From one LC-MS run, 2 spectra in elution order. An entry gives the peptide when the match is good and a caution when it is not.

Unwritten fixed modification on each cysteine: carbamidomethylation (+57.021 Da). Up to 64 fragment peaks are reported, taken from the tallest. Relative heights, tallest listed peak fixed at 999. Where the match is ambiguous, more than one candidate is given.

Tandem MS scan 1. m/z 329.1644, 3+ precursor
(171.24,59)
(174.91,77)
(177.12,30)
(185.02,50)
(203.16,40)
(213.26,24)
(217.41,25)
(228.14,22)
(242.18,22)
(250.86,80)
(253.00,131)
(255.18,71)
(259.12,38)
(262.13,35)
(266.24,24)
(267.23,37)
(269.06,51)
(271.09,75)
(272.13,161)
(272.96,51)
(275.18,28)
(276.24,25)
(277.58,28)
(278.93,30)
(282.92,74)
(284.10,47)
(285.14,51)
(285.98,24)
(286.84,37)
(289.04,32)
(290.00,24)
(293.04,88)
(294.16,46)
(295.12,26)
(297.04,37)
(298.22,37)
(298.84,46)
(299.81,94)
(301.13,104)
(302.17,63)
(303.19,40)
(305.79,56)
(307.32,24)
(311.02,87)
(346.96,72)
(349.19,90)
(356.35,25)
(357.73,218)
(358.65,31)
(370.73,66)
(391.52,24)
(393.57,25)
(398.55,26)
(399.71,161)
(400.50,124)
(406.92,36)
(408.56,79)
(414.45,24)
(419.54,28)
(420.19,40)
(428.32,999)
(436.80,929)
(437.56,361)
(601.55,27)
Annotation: none
Proposed peptides: no confident match

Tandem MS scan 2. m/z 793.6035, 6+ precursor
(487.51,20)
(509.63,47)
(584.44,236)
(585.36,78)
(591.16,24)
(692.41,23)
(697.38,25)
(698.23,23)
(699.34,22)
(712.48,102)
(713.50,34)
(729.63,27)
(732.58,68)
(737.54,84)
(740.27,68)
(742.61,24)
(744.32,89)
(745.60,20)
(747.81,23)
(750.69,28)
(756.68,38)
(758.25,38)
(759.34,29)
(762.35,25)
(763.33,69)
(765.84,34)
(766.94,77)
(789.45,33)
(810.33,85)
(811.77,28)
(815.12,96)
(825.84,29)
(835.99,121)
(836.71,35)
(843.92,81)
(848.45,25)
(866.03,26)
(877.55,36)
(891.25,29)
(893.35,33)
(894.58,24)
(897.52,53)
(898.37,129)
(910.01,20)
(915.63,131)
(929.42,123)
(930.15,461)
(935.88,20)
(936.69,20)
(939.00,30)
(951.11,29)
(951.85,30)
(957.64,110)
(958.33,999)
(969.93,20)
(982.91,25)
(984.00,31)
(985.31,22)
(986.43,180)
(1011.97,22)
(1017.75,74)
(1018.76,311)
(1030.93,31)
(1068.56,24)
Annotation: none
Proposed peptides: unknown

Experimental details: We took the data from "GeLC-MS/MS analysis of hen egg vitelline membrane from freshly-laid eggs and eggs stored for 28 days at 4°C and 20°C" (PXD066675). Source organism: Gallus gallus. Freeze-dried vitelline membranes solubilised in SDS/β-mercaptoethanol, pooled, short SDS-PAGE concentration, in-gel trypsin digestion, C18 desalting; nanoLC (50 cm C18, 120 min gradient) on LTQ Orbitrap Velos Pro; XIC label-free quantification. Experimental condition: strain: Lohmann Tradition laying hens; material: egg vitelline membrane; time: 28 days storage; treatment: storage at 4 °C. Cleaved with trypsin. Instrument = LTQ Orbitrap Velos. Low-resolution MS/MS; allow 0.5 m/z on fragment masses.